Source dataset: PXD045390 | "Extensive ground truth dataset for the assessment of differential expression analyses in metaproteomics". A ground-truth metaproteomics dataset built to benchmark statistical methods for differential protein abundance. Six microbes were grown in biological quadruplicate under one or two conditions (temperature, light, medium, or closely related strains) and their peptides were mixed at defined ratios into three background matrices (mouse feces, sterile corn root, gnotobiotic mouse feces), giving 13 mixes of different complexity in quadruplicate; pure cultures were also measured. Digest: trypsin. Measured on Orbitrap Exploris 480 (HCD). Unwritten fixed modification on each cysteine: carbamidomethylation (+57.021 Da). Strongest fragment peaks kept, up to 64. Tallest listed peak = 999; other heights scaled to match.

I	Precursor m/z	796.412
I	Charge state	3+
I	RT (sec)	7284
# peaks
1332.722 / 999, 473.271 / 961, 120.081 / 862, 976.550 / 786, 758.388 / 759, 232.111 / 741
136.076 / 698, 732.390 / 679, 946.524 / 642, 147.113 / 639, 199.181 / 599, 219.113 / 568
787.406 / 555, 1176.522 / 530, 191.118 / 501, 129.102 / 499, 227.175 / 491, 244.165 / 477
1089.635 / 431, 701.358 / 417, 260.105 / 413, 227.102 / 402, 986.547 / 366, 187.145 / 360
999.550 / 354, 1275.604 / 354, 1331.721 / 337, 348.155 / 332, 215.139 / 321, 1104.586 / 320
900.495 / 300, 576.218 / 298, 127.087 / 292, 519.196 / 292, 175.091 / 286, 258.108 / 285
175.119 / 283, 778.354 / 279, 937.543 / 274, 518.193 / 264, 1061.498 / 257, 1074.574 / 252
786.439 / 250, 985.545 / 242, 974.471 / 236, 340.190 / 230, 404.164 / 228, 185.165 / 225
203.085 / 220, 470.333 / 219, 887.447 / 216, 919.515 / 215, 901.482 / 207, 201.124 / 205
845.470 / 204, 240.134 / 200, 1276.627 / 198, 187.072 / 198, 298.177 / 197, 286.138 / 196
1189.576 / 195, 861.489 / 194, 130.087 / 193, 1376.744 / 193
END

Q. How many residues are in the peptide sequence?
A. 23 residues long.

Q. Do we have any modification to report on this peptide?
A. No, none.

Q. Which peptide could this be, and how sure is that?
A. ILSMVDGAIVLVDSSEGPMPQTK
Confidence: 0.99
Close rivals: none

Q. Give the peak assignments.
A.
147.113 y1
473.271 y4
701.358 y6
758.388 y7
974.471 y9
1061.498 y10
1176.522 y11
1275.604 y12
227.175 b2
787.406 b8
900.495 b9
999.550 b10
129.102 y1-18
130.087 y1-17
199.181 a2